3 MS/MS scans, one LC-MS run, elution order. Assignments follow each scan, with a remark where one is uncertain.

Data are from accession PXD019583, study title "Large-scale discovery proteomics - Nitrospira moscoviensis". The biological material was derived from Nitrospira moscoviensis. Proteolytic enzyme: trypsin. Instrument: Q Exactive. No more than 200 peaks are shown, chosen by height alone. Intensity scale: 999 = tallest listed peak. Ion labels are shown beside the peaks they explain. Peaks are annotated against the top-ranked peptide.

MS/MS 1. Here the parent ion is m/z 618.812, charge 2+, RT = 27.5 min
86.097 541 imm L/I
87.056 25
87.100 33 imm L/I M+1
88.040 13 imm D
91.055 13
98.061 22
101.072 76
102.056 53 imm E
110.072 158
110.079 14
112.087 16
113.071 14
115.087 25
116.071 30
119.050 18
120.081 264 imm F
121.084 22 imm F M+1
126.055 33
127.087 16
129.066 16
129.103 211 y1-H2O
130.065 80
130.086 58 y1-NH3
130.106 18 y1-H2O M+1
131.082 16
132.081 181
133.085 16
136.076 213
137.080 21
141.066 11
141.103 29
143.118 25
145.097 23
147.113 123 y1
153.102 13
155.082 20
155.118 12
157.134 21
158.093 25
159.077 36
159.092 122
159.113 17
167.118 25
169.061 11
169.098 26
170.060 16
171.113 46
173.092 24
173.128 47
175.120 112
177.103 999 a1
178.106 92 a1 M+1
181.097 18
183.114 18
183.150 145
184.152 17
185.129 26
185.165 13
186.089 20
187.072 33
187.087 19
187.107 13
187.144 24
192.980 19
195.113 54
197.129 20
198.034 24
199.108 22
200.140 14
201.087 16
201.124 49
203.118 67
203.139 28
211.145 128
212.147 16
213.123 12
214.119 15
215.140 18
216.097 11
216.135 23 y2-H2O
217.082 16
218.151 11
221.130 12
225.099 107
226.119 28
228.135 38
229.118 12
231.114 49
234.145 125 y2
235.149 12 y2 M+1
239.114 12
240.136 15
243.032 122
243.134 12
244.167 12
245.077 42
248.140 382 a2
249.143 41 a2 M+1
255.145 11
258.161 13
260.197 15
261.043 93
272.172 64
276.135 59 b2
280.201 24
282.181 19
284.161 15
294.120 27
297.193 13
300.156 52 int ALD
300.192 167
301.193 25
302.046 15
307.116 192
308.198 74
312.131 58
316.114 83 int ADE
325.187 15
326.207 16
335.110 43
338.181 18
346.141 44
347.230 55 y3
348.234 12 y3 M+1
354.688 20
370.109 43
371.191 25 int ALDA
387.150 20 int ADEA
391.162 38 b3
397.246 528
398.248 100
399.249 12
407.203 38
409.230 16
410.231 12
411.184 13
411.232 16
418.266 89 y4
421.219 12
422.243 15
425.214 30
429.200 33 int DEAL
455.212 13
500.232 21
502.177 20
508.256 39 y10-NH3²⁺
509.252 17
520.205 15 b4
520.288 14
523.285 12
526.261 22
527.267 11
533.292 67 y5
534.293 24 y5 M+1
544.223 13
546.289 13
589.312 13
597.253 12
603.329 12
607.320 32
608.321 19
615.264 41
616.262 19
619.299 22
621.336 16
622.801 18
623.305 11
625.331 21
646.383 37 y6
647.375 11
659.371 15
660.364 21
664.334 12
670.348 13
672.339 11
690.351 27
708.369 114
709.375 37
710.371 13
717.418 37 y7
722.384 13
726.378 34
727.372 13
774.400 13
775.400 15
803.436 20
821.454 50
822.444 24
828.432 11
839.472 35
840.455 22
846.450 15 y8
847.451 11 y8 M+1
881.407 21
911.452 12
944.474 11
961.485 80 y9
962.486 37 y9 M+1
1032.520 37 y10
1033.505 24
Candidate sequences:
1. [Carbamidomethyl]-FADEALDALSK | 0.75
2. other | 0.25

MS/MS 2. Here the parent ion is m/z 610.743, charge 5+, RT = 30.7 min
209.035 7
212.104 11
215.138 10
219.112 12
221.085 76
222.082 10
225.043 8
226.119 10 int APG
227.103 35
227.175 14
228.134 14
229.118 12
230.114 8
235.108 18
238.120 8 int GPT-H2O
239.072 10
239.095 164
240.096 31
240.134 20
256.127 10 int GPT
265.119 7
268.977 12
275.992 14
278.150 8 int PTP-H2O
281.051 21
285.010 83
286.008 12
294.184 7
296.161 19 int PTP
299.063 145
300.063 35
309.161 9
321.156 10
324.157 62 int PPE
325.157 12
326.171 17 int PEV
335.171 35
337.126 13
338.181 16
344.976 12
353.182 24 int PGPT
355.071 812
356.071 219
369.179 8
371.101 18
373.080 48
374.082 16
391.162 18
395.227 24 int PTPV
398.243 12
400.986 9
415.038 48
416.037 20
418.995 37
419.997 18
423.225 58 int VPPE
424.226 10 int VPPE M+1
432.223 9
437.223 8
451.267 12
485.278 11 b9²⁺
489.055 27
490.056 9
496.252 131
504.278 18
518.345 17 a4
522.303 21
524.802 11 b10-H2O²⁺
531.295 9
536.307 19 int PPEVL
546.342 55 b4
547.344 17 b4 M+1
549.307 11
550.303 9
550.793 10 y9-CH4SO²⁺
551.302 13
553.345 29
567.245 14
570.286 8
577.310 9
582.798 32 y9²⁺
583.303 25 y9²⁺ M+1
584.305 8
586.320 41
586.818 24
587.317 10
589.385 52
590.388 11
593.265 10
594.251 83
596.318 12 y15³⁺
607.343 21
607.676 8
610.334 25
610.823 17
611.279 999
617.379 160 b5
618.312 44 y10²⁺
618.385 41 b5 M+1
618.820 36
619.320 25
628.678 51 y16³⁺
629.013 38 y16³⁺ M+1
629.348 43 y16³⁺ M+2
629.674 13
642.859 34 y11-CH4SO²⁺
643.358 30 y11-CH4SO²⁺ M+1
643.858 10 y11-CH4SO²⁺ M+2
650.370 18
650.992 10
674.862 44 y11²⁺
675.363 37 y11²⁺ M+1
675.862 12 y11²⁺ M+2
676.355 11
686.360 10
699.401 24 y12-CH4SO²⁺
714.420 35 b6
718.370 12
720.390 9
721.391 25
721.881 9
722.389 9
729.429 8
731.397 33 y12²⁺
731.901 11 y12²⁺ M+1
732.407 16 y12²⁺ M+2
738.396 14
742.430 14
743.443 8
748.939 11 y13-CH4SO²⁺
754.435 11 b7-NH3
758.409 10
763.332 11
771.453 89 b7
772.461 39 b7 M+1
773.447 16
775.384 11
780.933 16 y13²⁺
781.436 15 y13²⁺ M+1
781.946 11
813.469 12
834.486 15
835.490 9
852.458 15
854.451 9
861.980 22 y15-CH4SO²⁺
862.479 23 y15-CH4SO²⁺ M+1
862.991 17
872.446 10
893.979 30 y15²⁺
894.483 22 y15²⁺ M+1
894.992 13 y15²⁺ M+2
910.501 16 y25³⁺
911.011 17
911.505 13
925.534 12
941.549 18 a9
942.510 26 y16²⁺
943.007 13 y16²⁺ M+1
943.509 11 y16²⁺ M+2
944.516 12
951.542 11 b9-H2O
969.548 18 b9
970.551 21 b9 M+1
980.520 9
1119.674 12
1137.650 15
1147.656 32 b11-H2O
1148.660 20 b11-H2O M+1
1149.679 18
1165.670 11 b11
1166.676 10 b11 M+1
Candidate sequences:
1. RYLLAPGPTPVPPEVLLAMARPM[Oxidation]IHHR isolated at M+1 | 0.55
2. RYLLAPGPTPVPPEVLLAM[Oxidation]ARPMIHHR isolated at M+1 | 0.45
Species: Nitrospira moscoviensis

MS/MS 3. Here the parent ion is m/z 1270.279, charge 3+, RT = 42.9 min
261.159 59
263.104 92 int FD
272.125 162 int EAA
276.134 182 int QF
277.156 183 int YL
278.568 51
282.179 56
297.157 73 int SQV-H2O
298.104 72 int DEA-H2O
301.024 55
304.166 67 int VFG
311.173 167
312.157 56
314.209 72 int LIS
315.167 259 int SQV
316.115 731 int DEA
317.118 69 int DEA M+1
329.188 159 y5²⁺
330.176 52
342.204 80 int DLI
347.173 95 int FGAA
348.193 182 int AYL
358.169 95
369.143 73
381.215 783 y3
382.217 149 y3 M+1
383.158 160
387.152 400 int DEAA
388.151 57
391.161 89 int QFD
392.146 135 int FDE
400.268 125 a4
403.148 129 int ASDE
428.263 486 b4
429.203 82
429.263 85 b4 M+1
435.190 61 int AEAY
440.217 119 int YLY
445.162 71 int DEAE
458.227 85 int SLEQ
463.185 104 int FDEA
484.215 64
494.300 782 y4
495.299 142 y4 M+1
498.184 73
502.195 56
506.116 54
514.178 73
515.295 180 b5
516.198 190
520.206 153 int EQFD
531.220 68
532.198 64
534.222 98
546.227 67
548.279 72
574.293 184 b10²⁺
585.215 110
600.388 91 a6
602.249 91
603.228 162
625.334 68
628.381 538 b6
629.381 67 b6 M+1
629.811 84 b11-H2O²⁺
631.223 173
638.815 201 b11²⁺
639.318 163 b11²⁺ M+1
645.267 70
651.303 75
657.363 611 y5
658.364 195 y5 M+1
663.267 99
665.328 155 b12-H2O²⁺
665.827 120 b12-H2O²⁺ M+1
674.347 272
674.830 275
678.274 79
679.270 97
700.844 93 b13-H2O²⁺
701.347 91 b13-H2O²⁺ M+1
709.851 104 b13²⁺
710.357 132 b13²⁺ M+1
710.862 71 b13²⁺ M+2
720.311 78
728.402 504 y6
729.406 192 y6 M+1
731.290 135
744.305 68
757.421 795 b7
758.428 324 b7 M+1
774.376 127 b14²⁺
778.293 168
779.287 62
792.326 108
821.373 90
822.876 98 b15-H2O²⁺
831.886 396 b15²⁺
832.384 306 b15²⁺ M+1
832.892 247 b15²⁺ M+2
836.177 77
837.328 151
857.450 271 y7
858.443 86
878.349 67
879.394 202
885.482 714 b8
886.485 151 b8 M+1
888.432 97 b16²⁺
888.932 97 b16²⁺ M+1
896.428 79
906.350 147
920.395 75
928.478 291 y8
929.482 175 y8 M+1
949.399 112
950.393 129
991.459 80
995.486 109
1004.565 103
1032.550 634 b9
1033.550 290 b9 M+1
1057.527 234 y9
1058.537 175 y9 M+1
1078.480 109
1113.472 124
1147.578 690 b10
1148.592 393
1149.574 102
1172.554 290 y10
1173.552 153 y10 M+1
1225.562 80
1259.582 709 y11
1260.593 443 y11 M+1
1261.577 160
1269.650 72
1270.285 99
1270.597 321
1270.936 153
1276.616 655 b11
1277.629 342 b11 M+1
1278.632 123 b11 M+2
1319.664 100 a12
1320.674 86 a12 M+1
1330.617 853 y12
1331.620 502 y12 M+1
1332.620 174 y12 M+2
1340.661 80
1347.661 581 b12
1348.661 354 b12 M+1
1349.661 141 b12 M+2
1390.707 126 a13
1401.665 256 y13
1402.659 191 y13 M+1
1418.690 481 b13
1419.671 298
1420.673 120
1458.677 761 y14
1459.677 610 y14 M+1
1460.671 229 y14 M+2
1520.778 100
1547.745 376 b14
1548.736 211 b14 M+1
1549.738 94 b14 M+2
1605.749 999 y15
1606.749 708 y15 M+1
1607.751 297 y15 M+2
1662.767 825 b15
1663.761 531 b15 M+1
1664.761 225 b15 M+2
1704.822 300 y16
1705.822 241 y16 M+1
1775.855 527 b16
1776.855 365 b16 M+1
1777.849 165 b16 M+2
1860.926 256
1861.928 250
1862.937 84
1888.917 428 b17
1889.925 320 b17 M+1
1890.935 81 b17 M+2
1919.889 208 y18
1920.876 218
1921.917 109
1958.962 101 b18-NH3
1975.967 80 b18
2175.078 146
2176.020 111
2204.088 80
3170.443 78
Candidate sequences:
1. RATVSLEQFDEAAEDLISQVFGAASDEAEAYLYAK isolated at M+1 | 0.80
2. RATVSLEQFDEAAEDLISQ[Deamidated]VFGAASDEAEAYLYAK | 0.15
Species: Nitrospira moscoviensis